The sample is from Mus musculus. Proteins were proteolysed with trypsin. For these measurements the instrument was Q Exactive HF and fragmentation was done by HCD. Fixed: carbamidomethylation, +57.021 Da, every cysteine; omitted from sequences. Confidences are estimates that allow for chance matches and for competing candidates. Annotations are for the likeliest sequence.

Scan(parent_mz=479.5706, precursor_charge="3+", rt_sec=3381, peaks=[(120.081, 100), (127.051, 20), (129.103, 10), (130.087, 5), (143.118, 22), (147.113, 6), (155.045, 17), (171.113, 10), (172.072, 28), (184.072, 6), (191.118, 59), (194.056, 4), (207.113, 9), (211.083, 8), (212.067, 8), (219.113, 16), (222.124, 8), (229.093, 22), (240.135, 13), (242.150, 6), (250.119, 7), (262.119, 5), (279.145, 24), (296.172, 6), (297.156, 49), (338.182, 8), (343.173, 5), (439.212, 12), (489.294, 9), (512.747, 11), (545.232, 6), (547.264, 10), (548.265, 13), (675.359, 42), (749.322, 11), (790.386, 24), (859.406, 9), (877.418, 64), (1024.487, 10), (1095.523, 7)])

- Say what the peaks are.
  147.113 = y1 +K; 489.294 = y3 +RW; 675.359 = y5 +GE; 338.182 = y5²⁺; 790.386 = y6 +D; 877.418 = y7 +S; 439.212 = y7²⁺; 1024.487 = y8 +F; 512.747 = y8²⁺; 1095.523 = y9 +A; 548.265 = y9²⁺; 172.072 = b2 +GN; 229.093 = b3 +G; 129.103 = y1-H2O; 130.087 = y1-NH3; 859.406 = y7-H2O; 155.045 = b2-NH3; 211.083 = b3-H2O; 212.067 = b3-NH3; 143.118 = internal-GI-CO; 171.113 = internal-GI; 191.118 = internal-AF-CO; 219.113 = internal-AF; 242.150 = internal-GIA; 343.173 = internal-GER; 120.081 = F immonium

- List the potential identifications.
  #1 GNGIAFSDGERWK	secure

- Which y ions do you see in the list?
  y1, y3, y5, y6, y7, y8 and y9.

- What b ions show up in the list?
  b2 and b3.

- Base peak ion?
  The annotation at m/z 120.081 is F immonium, which stands for the immonium ion of phenylalanine.

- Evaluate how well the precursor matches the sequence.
  Referenced to the computed m/z of 479.5688, the error is +3.9 ppm.